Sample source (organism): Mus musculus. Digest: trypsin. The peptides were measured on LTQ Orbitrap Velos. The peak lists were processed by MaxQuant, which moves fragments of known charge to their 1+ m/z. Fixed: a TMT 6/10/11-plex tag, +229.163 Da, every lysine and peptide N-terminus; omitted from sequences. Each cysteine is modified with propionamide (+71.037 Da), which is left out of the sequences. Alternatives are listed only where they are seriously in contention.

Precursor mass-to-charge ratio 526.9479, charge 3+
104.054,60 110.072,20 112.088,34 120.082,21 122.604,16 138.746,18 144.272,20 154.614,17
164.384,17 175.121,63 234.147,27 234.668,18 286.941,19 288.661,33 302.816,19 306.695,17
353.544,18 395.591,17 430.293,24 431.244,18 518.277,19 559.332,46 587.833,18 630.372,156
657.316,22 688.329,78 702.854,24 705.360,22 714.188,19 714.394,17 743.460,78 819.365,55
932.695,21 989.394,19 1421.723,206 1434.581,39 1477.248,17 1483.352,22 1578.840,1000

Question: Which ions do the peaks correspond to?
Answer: y1 +R 175.121; y4^2+ +MNR 288.661; y5 +E 705.360; b2 +SI 430.293; b3 +E 559.332; b4 +A 630.372; b5 +L 743.460; b10^2+ 702.854; y5-17 688.329; y6-17 819.365; p 1578.840; imm(M) 104.054; imm(R-17) 112.088

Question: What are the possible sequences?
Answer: {"SIEALMEMNRR": "very high"}

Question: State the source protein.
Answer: Disks large homolog 3 (Dlg3, P70175), residues 779 to 789.